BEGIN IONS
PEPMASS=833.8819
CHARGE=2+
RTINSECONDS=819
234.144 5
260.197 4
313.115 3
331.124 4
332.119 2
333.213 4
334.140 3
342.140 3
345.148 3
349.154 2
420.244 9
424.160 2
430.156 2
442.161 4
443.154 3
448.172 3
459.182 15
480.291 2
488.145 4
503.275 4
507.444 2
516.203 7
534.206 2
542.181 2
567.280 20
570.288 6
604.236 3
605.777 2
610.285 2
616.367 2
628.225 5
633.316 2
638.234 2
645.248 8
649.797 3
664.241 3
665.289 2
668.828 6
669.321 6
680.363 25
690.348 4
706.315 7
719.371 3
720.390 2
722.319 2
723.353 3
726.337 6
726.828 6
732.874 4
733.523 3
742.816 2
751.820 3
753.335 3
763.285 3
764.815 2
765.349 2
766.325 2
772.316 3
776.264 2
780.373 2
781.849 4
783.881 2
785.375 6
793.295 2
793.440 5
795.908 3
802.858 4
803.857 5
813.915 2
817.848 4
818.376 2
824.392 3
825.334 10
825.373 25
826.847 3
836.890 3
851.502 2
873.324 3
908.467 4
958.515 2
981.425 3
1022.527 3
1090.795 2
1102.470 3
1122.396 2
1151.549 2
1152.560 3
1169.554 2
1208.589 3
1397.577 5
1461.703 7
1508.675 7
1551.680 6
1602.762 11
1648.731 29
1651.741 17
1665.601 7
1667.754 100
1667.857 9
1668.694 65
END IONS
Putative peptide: NTDQGENDIIM(ox)SVSK [0.60]; else NTDQGENDLIM(ox)SVSK [0.35]
The sequence fits with Ile and with Leu.
Precursor neutral mass: 1665.749 Da
Peak assignments (best match):
m/z 234.144: y2 +SK
m/z 333.213: y3 +V
m/z 420.244: y4 +S
m/z 567.280: y5 +M(ox)
m/z 680.363: y6 +I
m/z 793.440: y7 +I
m/z 908.467: y8 +D
m/z 1022.527: y9 +N
m/z 1151.549: y10 +E
m/z 1208.589: y11 +G
m/z 668.828: y12(2+) +Q
m/z 726.337: y13(2+) +D
m/z 331.124: b3 +NTD
m/z 459.182: b4 +Q
m/z 516.203: b5 +G
m/z 645.248: b6 +E
m/z 616.367: y6-CH4SO
m/z 958.515: y9-CH4SO
m/z 313.115: b3-H2O
m/z 442.161: b4-NH3
m/z 628.225: b6-NH3
m/z 825.373: parent-NH3(2+)
m/z 334.140: int(M(ox)SV)
m/z 430.156: int(DQGE)
m/z 1152.560: y10+i

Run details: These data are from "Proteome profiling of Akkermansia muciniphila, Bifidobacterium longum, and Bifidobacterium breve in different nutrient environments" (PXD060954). Material from Akkermansia muciniphila ATCC BAA-835 was analysed. Experimental condition: strain: ATCC BAA-835; treatment: monoculture; medium: BHI base medium; material: cell pellet; time: 24 h. The protease here was trypsin. Mass spectrometer used: timsTOF Pro.